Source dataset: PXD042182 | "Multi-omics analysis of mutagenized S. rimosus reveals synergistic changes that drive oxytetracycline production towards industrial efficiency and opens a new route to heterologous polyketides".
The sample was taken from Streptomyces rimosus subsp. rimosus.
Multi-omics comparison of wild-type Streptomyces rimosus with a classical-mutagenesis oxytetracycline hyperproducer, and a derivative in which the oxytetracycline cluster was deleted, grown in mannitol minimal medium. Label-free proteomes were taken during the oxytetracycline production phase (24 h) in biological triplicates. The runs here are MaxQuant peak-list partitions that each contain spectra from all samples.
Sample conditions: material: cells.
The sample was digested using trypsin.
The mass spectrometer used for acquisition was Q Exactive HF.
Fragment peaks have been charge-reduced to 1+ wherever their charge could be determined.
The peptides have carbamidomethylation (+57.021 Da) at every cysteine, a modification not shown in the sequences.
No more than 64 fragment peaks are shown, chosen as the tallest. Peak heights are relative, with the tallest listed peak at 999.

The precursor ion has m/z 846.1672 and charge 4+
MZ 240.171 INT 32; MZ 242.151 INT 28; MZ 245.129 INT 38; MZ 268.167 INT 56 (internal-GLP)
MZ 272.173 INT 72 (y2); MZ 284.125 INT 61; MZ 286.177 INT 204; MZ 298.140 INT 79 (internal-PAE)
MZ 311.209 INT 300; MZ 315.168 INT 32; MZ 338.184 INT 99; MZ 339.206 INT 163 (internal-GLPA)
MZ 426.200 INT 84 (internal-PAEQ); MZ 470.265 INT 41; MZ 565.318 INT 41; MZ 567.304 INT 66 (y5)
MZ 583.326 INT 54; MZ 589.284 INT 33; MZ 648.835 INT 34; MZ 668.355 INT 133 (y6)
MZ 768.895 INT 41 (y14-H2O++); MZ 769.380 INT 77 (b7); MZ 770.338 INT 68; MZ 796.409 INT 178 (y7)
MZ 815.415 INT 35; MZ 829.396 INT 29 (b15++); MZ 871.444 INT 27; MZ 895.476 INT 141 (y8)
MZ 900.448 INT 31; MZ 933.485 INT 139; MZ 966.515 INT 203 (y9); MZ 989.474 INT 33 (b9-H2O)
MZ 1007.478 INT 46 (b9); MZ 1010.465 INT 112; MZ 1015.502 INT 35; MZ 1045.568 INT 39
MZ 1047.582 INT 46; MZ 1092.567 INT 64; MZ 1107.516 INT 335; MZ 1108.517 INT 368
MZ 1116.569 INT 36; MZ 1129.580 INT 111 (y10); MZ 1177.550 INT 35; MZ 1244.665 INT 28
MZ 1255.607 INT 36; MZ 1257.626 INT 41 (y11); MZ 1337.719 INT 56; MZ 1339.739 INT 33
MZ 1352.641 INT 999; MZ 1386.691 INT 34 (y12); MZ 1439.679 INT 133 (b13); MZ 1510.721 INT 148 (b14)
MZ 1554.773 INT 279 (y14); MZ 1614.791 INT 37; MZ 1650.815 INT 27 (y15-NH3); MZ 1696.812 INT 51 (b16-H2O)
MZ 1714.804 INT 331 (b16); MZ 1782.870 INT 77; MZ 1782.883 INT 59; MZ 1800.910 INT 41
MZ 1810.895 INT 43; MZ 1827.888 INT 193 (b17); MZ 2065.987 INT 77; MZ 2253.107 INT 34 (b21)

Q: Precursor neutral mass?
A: 3380.640 Da = 4 × (m/z − 1.00728).

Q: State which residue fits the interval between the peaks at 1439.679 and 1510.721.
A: The separation is 71.042, consistent with alanine (A) at residue mass 71.037.

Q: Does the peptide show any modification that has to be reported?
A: Yes, report oxidation on M1.

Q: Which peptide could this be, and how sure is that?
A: M[+15.9949]TGHNVLHTLGFDAFGLPAEQYAVQTGTHPR - high, 98%

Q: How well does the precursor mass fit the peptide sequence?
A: Referenced to the computed m/z of 846.1663, the error is +1.1 ppm.

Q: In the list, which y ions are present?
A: y2, y5, y6, y7, y8, y9, y10, y11, y12 and y14.